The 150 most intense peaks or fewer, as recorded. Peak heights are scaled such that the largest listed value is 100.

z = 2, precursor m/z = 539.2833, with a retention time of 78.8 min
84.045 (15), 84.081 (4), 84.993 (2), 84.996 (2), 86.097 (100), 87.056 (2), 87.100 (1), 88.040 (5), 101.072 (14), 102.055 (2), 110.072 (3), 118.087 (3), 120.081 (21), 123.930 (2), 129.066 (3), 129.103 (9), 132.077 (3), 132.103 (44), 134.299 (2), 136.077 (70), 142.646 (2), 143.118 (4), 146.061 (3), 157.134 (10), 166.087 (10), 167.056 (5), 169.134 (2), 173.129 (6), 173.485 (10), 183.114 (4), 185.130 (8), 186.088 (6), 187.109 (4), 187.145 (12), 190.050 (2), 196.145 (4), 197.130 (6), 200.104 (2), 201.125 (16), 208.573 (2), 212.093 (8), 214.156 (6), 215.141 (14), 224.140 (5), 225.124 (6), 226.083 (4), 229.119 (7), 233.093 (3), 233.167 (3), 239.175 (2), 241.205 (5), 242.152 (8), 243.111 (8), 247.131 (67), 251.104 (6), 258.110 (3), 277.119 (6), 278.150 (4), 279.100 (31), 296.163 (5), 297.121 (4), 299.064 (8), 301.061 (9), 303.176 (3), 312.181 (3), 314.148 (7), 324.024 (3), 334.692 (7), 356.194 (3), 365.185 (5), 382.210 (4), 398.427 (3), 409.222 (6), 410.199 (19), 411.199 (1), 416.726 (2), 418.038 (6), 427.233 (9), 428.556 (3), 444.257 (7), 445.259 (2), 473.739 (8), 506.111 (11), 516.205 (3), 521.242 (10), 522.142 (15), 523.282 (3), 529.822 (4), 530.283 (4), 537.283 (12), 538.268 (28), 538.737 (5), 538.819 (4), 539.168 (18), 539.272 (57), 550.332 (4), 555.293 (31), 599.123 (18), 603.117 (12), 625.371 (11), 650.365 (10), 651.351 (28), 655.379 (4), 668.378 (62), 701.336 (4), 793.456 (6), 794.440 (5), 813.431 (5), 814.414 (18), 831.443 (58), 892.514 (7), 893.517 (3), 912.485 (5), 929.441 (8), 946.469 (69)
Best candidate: QLANQIYDL [near certain]
Monoisotopic mass: 1076.5502 Da
Matched intensity: 60%
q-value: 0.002
Neutral mass: 1076.552 Da
Order not shown by the fragments: Q1-L2, A3-N4
Ion assignments: 86.097 imm(L/I), 136.077 imm(Y), 946.469 b8, 247.131 y2, 668.378 b6, 831.443 b7, 132.103 y1, 555.293 b5, 279.100 int YD, 651.351 b6-17, 410.199 y3, 814.414 b7-17, 84.045 imm(Q-17), 101.072 a1, 537.283 b5-18, 157.134 int LA-28, 650.365 b6-18, 427.233 b4, 242.152 b2, 185.130 int LA, 243.111 int NQ, 929.441 b8-17, 314.148 int ANQ, 229.119 y2-18, 251.104 int YD-28, 186.088 int AN, 409.222 b4-18, 225.124 b2-17, 214.156 a2, 88.040 imm(D), 813.431 b7-18, 224.140 b2-18, 296.163 b3-17, 530.283 precursor-18^2, 523.282 y4, 356.194 int NQI, 87.056 imm(N), 87.100 imm(L/I)+i, 411.199 y3+i

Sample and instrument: The specimen is from Homo sapiens. Recorded for this sample: run type: fraction series; strain: SK-N-MC expressing HLA-A*02:01; material: cells; health: Ewing sarcoma; treatment: untreated; extract: HLA class I peptides (bb7.2 immunoprecipitation); fraction: 3. Data were acquired on peptides that had not been treated with a protease. For these measurements the instrument was Orbitrap Fusion.